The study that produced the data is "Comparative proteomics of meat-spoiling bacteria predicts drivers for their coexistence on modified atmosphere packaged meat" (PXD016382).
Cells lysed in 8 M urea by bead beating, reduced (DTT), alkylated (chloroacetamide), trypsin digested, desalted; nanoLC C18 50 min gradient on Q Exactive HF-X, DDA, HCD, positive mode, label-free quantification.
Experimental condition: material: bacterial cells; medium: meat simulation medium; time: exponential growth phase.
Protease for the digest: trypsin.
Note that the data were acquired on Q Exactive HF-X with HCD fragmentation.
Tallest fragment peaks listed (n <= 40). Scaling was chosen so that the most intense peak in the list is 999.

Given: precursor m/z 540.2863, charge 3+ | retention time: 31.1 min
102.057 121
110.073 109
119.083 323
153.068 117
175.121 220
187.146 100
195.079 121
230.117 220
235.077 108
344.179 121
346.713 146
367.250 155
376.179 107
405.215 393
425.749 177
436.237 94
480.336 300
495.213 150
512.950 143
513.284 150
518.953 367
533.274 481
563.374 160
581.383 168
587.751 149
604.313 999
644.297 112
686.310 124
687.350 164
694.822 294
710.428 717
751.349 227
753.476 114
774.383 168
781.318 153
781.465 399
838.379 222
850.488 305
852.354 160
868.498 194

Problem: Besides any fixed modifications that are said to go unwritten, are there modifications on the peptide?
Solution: Yes. On the peptide: oxidation on M9.

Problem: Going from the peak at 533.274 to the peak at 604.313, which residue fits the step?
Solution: The two peaks differ by 71.039; this matches alanine (A), residue mass 71.037.

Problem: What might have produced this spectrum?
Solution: RPIITEASM[+15.9949]AQTER
Estimated confidence: secure

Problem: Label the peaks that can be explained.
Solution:
- Imm-E, 102.06
- y1, 175.12
- internal QT, 230.12
- internal SM[+15.9949], 235.08
- y6-CH4SO++, 344.18
- b6-H2O++, 346.71
- b3, 367.25
- y6++, 376.18
- y3, 405.22
- b8-H2O++, 425.75
- b4, 480.34
- precursor-CH4SO+++, 518.95
- y4, 533.27
- b5-H2O, 563.37
- b5, 581.38
- y5, 604.31
- y6-CH4SO, 687.35
- b6, 710.43
- y6, 751.35
- a7, 753.48
- y7-CH4SO, 774.38
- b7, 781.47
- y7, 838.38
- b8-H2O, 850.49
- b8, 868.50